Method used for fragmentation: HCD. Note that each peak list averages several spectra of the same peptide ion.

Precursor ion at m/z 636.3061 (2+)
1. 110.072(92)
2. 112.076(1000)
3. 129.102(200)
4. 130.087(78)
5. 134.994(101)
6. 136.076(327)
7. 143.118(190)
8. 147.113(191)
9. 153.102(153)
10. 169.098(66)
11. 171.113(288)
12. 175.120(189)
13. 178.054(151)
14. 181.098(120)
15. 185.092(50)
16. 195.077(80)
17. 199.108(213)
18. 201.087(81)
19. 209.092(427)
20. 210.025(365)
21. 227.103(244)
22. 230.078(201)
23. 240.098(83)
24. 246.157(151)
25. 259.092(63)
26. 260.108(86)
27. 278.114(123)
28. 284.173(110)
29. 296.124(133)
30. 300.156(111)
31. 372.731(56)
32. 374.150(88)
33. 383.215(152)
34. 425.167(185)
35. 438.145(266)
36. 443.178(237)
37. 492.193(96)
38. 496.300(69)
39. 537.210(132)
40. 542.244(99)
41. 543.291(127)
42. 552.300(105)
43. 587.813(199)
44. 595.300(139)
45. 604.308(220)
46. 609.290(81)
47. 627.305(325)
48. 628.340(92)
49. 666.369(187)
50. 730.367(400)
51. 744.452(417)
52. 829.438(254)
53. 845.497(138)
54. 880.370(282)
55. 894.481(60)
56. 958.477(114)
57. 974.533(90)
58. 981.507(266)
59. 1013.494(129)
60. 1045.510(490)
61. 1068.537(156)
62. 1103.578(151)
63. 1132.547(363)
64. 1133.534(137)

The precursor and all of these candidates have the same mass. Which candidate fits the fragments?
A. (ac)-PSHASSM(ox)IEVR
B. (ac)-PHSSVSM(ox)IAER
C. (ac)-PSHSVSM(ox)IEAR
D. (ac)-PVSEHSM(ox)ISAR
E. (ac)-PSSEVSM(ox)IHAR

It is E, (ac)-PSSEVSM(ox)IHAR. Counting the matched b and y ions gives 4 for A, 2 for B, 5 for C, 3 for D and 12 for E.

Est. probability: 0.99
Annotation:
- 110.072: H immonium
- 112.076: a1
- 175.120: y1
- 199.108: a2
- 209.092: b2-H2O
- 227.103: b2
- 246.157: y2
- 296.124: b3-H2O
- 383.215: y3
- 425.167: b4-H2O
- 443.178: b4
- 496.300: y4
- 542.244: b5
- 604.308: parent-CH4SO^2
- 627.305: parent-H2O^2
- 666.369: y6-CH4SO
- 730.367: y6
- 829.438: y7
- 894.481: y8-CH4SO
- 958.477: y8
- 981.507: y9-CH4SO
- 1045.510: y9
- 1068.537: y10-CH4SO
- 1132.547: y10
- 1133.534: y10 M+1